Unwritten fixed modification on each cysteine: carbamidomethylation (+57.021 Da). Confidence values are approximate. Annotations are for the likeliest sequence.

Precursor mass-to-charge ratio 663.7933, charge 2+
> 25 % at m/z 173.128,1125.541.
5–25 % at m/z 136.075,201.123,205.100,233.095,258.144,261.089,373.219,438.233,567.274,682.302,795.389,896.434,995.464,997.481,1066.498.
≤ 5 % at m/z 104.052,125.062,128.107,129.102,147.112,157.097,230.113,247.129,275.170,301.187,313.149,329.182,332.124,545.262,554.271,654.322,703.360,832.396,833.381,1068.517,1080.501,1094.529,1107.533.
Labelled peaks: 373.219 y3 +PTR, 703.360 y6 +CGI, 832.396 y7 +E, 995.464 y8 +Y, 1066.498 y9 +A, 261.089 b2 +ME, 332.124 b3 +A, 233.095 a2, 104.052 Imm-M, 136.075 Imm-Y
Likeliest peptide: MEAYECGIPTR
Reliability: 90%
Modifications: only the fixed ones
Elemental formula: C55H87N15O19S2
Calculated mass: 1325.5744 Da
Error: -1.8 ppm
Explained intensity: 14%
Bond coverage: 5 of 10
From protein: NADH-quinone oxidoreductase subunit A (nuoA, A0A139LEX1)
Position in protein: 37-47
Stretches of unproven order: M1-E2, C6-I8, P9-R11
Probable second peptide in the scan: SIGATTLDEYQK (2+), giving 147.112 y1, 201.123 b2, 258.144 b3, 275.170 y2, 329.182 b4, 438.233 y3, 567.274 y4, 682.302 y5, 795.389 y6, 896.434 y7, 997.481 y8, 1068.517 y9, 1125.541 y10

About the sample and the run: Proteolysis was carried out with trypsin. The spectra come from Orbitrap Exploris 480, and fragmentation was by HCD.